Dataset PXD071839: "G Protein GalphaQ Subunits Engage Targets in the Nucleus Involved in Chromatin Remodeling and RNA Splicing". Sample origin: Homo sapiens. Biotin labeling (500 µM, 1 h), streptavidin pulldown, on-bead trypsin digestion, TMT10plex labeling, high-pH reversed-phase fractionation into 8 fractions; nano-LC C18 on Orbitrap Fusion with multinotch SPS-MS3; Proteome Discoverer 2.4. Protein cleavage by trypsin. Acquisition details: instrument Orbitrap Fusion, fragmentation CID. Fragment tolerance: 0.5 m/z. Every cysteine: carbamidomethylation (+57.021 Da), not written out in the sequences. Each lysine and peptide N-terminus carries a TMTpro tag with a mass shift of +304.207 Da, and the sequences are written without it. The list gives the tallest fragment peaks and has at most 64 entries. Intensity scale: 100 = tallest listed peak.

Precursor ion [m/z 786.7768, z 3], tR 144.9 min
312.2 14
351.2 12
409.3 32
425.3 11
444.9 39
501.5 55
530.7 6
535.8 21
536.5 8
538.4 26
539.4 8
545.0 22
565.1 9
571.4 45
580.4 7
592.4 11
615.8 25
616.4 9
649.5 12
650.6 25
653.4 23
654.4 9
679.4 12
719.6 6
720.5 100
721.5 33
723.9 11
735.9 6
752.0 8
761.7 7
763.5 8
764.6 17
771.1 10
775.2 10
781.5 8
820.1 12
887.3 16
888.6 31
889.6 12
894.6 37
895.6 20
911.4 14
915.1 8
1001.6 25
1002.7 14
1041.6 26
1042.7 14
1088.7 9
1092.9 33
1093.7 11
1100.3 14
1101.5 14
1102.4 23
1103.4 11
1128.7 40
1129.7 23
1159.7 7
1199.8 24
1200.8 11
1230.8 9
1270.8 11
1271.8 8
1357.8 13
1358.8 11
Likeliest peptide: SSLGAPAISAASFLQDLIHR
Confidence: 99%
Modified residues: only the fixed ones
Mass error: +2.5 ppm
Matched intensity: 75%
Cleavages seen: 17 of 19
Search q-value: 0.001
Protein: Metal cation symporter ZIP14 (SLC39A14, Q15043)
Protein's organism: Homo sapiens
Neutral mass: 2357.309 Da
Residues the ladder does not order: S1-L3
Matched peaks: [(720.5, "b5"), (501.5, "b8++"), (1128.7, "y9"), (444.9, "b7++"), (894.6, "y7"), (1092.9, "b19++"), (721.5, "b5 isotope"), (409.3, "b6++"), (888.6, "b7"), (1041.6, "y8"), (538.4, "y4"), (1001.6, "b8"), (650.6, "b12-H2O++ or y19-H2O+++"), (615.8, "b11++"), (1199.8, "y10"), (1129.7, "y9 isotope"), (653.4, "y5"), (895.6, "y7 isotope"), (1042.7, "y8 isotope"), (1002.7, "b8 isotope"), (911.4, "b16++"), (312.2, "y2"), (1357.8, "y12"), (889.6, "b7 isotope"), (649.5, "b4"), (679.4, "y12++"), (820.1, "y15++"), (1200.8, "y10 isotope"), (1358.8, "y12 isotope"), (425.3, "y3"), (1270.8, "y11"), (592.4, "b3"), (1230.8, "b11"), (654.4, "y5 isotope"), (1088.7, "b9"), (539.4, "y4 isotope"), (781.5, "y6"), (1271.8, "y11 isotope"), (763.5, "y6-H2O"), (580.4, "b10++"), (1159.7, "b10"), (735.9, "y13++")]